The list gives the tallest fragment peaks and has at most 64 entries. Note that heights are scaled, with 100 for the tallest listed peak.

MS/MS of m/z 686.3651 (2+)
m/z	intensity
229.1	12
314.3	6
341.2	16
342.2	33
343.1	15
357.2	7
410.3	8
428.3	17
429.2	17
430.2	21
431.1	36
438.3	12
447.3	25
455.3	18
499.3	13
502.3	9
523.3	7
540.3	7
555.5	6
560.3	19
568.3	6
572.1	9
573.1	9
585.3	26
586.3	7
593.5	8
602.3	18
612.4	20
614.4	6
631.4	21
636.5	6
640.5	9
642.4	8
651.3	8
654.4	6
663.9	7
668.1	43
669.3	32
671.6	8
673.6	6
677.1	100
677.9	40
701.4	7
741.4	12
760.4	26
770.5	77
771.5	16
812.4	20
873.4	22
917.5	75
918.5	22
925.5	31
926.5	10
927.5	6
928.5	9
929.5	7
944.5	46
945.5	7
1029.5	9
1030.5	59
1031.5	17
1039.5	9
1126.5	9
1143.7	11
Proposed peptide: DAAGIALEAINSAR
Reliability: 99%
PTMs: none
Formula: C57H98N18O21
Calculated mass: 1370.7154 Da
Bond coverage: 9 of 13
Peak assignments:
m/z 229.1: y2-NH3
m/z 410.3: b5-H2O
m/z 428.3: b5
m/z 430.2: y4-NH3
m/z 447.3: y4
m/z 499.3: b6
m/z 560.3: y5
m/z 593.5: y12 2+
m/z 612.4: b7
m/z 614.4: y6-NH3
m/z 631.4: y6
m/z 677.1: precursor-H2O 2+
m/z 741.4: b8
m/z 760.4: y7
m/z 812.4: b9
m/z 873.4: y8
m/z 925.5: b10
m/z 944.5: y9
m/z 945.5: y9 isotope
m/z 1039.5: b11
m/z 1126.5: b12

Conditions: The sample was obtained from Magallana gigas. Sample conditions: material: gill mitochondria; extract: phosphoprotein-enriched mitochondrial proteins. enzyme=trypsin. The method of fragmentation was CID. Expect fragment mass errors of up to 0.5 m/z.